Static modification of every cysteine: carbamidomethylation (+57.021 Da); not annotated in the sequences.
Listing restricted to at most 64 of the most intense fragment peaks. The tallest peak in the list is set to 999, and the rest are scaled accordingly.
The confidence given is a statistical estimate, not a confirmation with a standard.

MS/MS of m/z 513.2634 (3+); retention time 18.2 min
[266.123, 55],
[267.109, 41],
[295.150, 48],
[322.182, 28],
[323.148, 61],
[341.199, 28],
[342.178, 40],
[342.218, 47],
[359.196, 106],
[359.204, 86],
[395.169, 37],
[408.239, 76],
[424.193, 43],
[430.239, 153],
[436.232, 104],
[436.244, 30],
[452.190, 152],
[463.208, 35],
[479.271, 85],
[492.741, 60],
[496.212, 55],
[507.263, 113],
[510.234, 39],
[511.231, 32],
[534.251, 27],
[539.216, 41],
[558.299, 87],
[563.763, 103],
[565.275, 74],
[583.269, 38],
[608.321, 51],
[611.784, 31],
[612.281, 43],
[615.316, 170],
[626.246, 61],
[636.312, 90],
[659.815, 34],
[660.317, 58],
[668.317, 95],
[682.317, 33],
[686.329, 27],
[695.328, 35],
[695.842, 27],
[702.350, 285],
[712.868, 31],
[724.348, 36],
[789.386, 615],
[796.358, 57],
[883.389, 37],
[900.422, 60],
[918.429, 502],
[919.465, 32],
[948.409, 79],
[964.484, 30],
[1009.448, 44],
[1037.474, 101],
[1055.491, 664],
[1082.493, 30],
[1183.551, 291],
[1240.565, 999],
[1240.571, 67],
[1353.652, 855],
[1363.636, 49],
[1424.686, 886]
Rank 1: IAIGGAHESSGQASPR, 0.99
Modifications: none
Chemical formula: C63H104N22O23
Calculated monoisotopic mass: 1536.7645 Da
Mass error: +2.5 ppm
Matched intensity: 77%
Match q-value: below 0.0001
Protein's organism: Caulobacter vibrioides
Order not fixed by the main ion series: S14-P15
Peak annotations:
359.20,y3 +SPR
430.24,y4 +A
558.30,y5 +Q
615.32,y6 +G
702.35,y7 +S
789.39,y8 +S
918.43,y9 +E
1055.49,y10 +H
563.76,y11++ +A
1183.55,y12 +G
1240.57,y13 +G
1353.65,y14 +I
1424.69,y15 +A
1363.64,b15
341.20,y3-H2O
342.18,y3-NH3
900.42,y9-H2O
1037.47,y10-H2O
583.27,y12-H2O++
611.78,y13-H2O++
612.28,y13-NH3++
668.32,y14-H2O++
507.26,precursor-H2O+++
266.12,GAH internal
267.11,HE internal
323.15,GGAH internal
395.17,GAHE internal

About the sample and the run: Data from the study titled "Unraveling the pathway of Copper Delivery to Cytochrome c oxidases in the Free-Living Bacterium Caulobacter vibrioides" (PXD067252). Taxonomy: Caulobacter vibrioides NA1000. Sample details: strain: NA1000; material: whole cells. For digestion, trypsin was used. The measurements were made on timsTOF Pro.